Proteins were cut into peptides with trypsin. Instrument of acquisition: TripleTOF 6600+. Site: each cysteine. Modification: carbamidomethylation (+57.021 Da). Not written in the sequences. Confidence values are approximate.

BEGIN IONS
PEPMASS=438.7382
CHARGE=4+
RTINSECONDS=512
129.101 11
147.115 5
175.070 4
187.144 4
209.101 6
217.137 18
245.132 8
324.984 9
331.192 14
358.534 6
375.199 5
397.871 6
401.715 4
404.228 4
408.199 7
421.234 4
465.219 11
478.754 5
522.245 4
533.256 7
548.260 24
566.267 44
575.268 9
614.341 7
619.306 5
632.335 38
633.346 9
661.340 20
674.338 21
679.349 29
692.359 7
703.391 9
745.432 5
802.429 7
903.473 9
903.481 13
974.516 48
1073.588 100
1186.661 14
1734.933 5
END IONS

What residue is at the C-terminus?
Lysine, K.

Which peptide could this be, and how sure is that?
* AHGAAGTIVATKVDEPSK - very strong

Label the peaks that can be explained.
147.115 y1, 331.192 y3, 575.268 y5, 674.338 y6, 802.429 y7, 401.715 y7 2+, 903.481 y8, 974.516 y9, 1073.588 y10, 358.534 y10 3+, 1186.661 y11, 209.101 b2, 408.199 b5, 465.219 b6, 566.267 b7, 679.349 b8, 129.101 y1-H2O, 478.754 y9-H2O 2+, 548.260 b7-H2O, 661.340 b8-H2O

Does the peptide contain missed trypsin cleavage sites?
1 missed: after K12.

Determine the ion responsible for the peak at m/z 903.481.
The peak at m/z 903.481 is the ion y8, which here means the last 8 residues (TKVDEPSK), charge 1+.

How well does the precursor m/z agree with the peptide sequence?
Error in ppm: +1.3 (calculated m/z 438.7376).

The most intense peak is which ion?
Ion: y10. m/z: 1073.588. Corresponds to the last 10 residues (VATKVDEPSK), charge 1+.